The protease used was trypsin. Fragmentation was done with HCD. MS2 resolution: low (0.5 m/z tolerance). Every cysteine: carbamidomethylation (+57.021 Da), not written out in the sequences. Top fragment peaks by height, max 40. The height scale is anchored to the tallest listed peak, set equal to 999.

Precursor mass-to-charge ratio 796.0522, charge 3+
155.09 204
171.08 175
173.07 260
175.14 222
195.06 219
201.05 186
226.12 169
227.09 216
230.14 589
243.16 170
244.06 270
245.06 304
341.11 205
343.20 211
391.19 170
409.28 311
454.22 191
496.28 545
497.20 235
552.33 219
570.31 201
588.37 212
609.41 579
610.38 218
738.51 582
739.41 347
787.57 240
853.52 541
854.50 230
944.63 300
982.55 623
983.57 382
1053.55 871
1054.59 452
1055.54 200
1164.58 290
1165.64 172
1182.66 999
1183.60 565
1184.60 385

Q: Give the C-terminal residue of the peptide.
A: It is arginine (R).

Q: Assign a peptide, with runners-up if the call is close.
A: TQIGTSIQDFIEAEDELSSFR
Confidence: 0.99

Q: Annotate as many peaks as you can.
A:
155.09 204 ?
171.08 175 ?
173.07 260 ?
175.14 222 y1+
195.06 219 ?
201.05 186 ?
226.12 169 ?
227.09 216 ?
230.14 589 b2+
243.16 170 ?
244.06 270 ?
245.06 304 ?
341.11 205 ?
343.20 211 b3+
391.19 170 y3-H2O+
409.28 311 y3+
454.22 191 ?
496.28 545 y4+
497.20 235 y4+ isotope
552.33 219 ?
570.31 201 b6-H2O+
588.37 212 b6+
609.41 579 y5+
610.38 218 y5+ isotope
738.51 582 y6+
739.41 347 y6+ isotope
787.57 240 ?
853.52 541 y7+
854.50 230 y7+ isotope
944.63 300 b9+
982.55 623 y8+
983.57 382 y8+ isotope
1053.55 871 y9+
1054.59 452 y9+ isotope
1055.54 200 ?
1164.58 290 y10-H2O+
1165.64 172 y10-H2O+ isotope
1182.66 999 y10+
1183.60 565 y10+ isotope
1184.60 385 ?

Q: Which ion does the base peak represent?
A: The peak at m/z 1182.66 comes from y10+, that is, the last 10 residues (EAEDELSSFR), charge 1+.

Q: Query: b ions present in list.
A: b2, b3, b6 and b9.

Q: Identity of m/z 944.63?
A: The ion observed at m/z 944.63 is b9+. It represents the first 9 residues (TQIGTSIQD), charge 1+.